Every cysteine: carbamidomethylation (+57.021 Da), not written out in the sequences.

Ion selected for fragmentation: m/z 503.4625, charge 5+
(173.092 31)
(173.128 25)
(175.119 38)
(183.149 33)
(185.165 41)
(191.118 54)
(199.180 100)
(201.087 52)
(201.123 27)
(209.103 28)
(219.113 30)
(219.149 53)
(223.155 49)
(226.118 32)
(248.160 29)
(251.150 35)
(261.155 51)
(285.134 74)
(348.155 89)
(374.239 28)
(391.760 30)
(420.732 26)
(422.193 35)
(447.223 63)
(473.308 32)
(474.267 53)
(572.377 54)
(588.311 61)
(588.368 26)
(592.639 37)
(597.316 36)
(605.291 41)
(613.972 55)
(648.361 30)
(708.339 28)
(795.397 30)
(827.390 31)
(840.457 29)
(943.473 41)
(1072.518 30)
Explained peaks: {"y1": 175.119, "y4": 474.267, "y5": 588.311, "y8": 943.473, "y9": 1072.518, "y10 2+": 605.291, "y15 2+": 827.390, "b3": 374.239, "b5": 648.361, "y6-NH3": 708.339, "a2": 199.180, "int. EFA": 348.155, "int. FHH": 422.193}
Best match: LLFHHIVTSANAHEFAHNGIER (0.90)
Calculated monoisotopic mass: 2512.2724 Da | Precursor mass error: +1.5 ppm | Matched intensity: 36% | Bonds covered: 9 of 21 | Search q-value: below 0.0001 | Measured neutral mass: 2512.276 Da | Order taken from the database: L1-F3, I6-V7, T8-A12, F15-H17, G19-E21

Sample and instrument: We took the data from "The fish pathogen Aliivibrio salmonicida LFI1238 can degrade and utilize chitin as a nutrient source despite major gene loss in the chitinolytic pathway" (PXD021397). The biological source of the sample is Aliivibrio salmonicida LFI1238. Sample details: strain: LFI1238; medium: minimal medium with 1% beta-chitin as sole carbon source; time: mid-exponential phase. The protease used was trypsin. Run on Q Exactive, fragmented with HCD.